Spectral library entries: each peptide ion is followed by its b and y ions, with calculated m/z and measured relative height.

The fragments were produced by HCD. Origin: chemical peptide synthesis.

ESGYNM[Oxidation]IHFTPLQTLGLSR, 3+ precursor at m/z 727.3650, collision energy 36
175.119  250 "y(1)"
217.082  80 "b(2)"
262.151  120 "y(2)"
274.103  40 "b(3)"
375.235  90 "y(3)"
432.257  870 "y(4)"
492.795  30 "y(9)^2"
545.341  530 "y(5)"
646.388  1000 "y(6)"
685.383  90 "y(12)^2"
774.447  790 "y(7)"
872.464  50 "y(15)^2"
887.531  200 "y(8)"
948.388  30 "b(8)"
984.584  760 "y(9)"
1085.631  330 "y(10)"
1095.456  30 "b(9)"
1232.700  350 "y(11)"
1369.759  150 "y(12)"
1482.843  20 "y(13)"

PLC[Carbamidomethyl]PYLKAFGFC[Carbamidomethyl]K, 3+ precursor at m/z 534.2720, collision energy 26
147.113  60 "y(1)"
211.144  230 "b(2)"
307.143  70 "y(2)"
371.175  270 "b(3)"
429.221  100 "y(7)^2"
454.212  10 "y(3)"
472.257  80 "b(8)^2"
511.233  150 "y(4)"
567.294  40 "y(9)^2"
615.821  570 "y(10)^2"
631.291  110 "b(5)"
658.302  210 "y(5)"
695.836  1000 "y(11)^2"
729.339  350 "y(6)"
744.375  210 "b(6)"
752.378  350 "y(12)^2"
857.434  110 "y(7)"
872.470  30 "b(7)"
970.518  40 "y(8)"
1230.634  70 "y(10)"

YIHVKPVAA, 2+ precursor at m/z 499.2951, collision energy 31
161.092  220 "y(2)"
277.155  60 "b(2)"
321.192  20 "b(5)^2"
357.213  230 "y(4)"
361.221  1000 "y(7)^2"
369.719  40 "b(6)^2"
414.214  380 "b(3)"
417.763  130 "y(8)^2"
419.253  100 "b(7)^2"
454.771  90 "b(8)^2"
485.308  220 "y(5)"
513.282  160 "b(4)"
584.377  210 "y(6)"
641.377  50 "b(5)"
721.436  350 "y(7)"
738.430  30 "b(6)"
834.520  20 "y(8)"
837.498  100 "b(7)"
908.535  30 "b(8)"

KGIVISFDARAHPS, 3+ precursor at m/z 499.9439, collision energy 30
106.050  20 "y(1)"
186.124  30 "b(2)"
203.103  1000 "y(2)"
299.208  60 "b(3)"
319.672  540 "y(6)^2"
340.162  10 "y(3)"
398.276  90 "b(4)"
450.720  20 "y(8)^2"
511.360  60 "b(5)"
544.317  20 "b(10)^2"
550.778  140 "y(10)^2"
579.835  30 "b(11)^2"
598.392  20 "b(6)"
600.312  170 "y(11)^2"
638.337  40 "y(6)"
648.365  490 "b(12)^2"
656.854  60 "y(12)^2"
685.365  240 "y(13)^2"
753.364  30 "y(7)"
860.488  130 "b(8)"
900.432  40 "y(8)"
987.464  100 "y(9)"
1100.548  40 "y(10)"

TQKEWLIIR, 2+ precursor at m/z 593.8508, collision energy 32
175.119  230 "y(1)"
230.114  520 "b(2)"
288.203  120 "y(2)"
358.208  50 "b(3)"
401.287  170 "y(3)"
479.298  460 "y(7)^2"
487.251  190 "b(4)"
514.371  250 "y(4)"
543.327  30 "y(8)^2"
673.330  30 "b(5)"
700.450  760 "y(5)"
786.414  20 "b(6)"
829.493  950 "y(6)"
899.499  20 "b(7)"
957.588  1000 "y(7)"
1012.583  10 "b(8)"
1085.647  20 "y(8)"

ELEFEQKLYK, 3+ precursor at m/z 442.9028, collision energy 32
147.113  916 "y(1)"
243.134  157 "b(2)"
276.181  48 "y(4)^2"
310.176  1000 "y(2)"
340.211  84 "y(5)^2"
372.177  12 "b(3)"
404.732  133 "y(6)^2"
423.260  578 "y(3)"
478.266  988 "y(7)^2"
542.787  205 "y(8)^2"
551.355  398 "y(4)"
599.329  48 "y(9)^2"
679.414  470 "y(5)"
808.456  470 "y(6)"
955.525  72 "y(7)"

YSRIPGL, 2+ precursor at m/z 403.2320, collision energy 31
132.102  140 "y(1)"
189.123  30 "y(2)"
251.103  20 "b(2)"
260.648  10 "b(4)^2"
286.176  340 "y(3)"
309.174  20 "b(5)^2"
337.685  20 "b(6)^2"
407.204  570 "b(3)"
520.288  300 "b(4)"
555.361  190 "y(5)"
642.393  1000 "y(6)"
674.362  350 "b(6)"

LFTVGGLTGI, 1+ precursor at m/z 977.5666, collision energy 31
132.102  73 "y(1)"
189.123  98 "y(2)"
261.160  732 "b(2)"
290.171  695 "y(3)"
362.207  1000 "b(3)"
403.255  98 "y(4)"
460.277  122 "y(5)"
461.276  73 "b(4)"
517.298  305 "y(6)"
518.297  85 "b(5)"
575.319  329 "b(6)"
616.366  207 "y(7)"
688.403  219 "b(7)"
717.414  122 "y(8)"
789.451  159 "b(8)"
846.472  85 "b(9)"

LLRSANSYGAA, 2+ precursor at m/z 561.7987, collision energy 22
161.092  320 "y(2)"
218.114  350 "y(3)"
227.175  40 "b(2)"
371.714  30 "b(7)^2"
381.177  120 "y(4)"
383.277  60 "b(3)"
453.246  90 "b(8)^2"
468.209  50 "y(5)"
470.309  10 "b(4)"
481.756  990 "b(9)^2"
517.275  1000 "b(10)^2"
541.346  50 "b(5)"
582.252  30 "y(6)"
655.389  120 "b(6)"
740.321  20 "y(8)"
742.421  210 "b(7)"
896.422  70 "y(9)"
905.484  580 "b(8)"
962.505  550 "b(9)"
1033.542  50 "b(10)"

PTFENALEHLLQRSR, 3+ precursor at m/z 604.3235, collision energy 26
199.108  182 "b(2)"
455.272  45 "y(7)^2"
611.854  91 "y(10)^2"
668.876  182 "y(11)^2"
733.397  273 "y(12)^2"
806.931  1000 "y(13)^2"
857.455  636 "y(14)^2"

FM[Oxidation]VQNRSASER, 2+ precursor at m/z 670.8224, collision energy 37
175.119  1000 "y(1)"
295.111  210 "b(2)"
304.162  90 "y(2)"
391.194  90 "y(3)"
394.180  50 "b(3)"
410.207  60 "y(7)^2"
462.231  130 "y(4)"
474.236  60 "y(8)^2"
522.238  50 "b(4)"
523.771  220 "y(9)^2"
549.263  390 "y(5)"
819.407  50 "y(7)"
1166.526  70 "b(10)"

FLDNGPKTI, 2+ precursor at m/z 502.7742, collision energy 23
132.102  100 "y(1)"
261.160  330 "b(2)"
361.245  10 "y(3)"
376.187  110 "b(3)"
429.240  40 "y(8)^2"
437.227  90 "b(8)^2"
458.297  80 "y(4)"
490.230  30 "b(4)"
515.319  110 "y(5)"
547.251  30 "b(5)"
629.362  180 "y(6)"
744.389  1000 "y(7)"
772.399  100 "b(7)"
857.473  190 "y(8)"
873.446  160 "b(8)"

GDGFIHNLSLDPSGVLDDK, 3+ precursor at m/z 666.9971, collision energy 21
173.056  30 "b(2)"
262.140  60 "y(2)"
377.167  20 "y(3)"
415.716  1000 "y(8)^2"
427.711  20 "b(8)^2"
471.227  100 "b(9)^2"
473.230  200 "y(9)^2"
490.251  50 "y(4)"
527.769  70 "b(10)^2"
529.772  30 "y(10)^2"
573.288  10 "y(11)^2"
585.283  440 "b(11)^2"
589.319  20 "y(5)"
627.289  10 "b(6)"
633.809  20 "b(12)^2"
646.341  70 "y(6)"
677.325  20 "b(13)^2"
733.373  70 "y(7)"
741.331  10 "b(7)"
755.381  20 "y(14)^2"
811.923  20 "y(15)^2"
830.425  430 "y(8)"
854.416  60 "b(8)"
913.968  20 "y(17)^2"
941.448  70 "b(9)"
945.452  130 "y(9)"
1054.532  40 "b(10)"
1058.536  30 "y(10)"
1145.568  10 "y(11)"
1169.559  160 "b(11)"

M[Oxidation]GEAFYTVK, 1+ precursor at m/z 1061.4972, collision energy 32
147.113  110 "y(1)"
205.064  130 "b(2)"
334.107  210 "b(3)"
347.229  500 "y(3)"
405.144  370 "b(4)"
510.292  1000 "y(4)"
552.212  430 "b(5)"
657.361  520 "y(5)"
715.276  400 "b(6)"
728.398  520 "y(6)"
816.323  370 "b(7)"
915.392  180 "b(8)"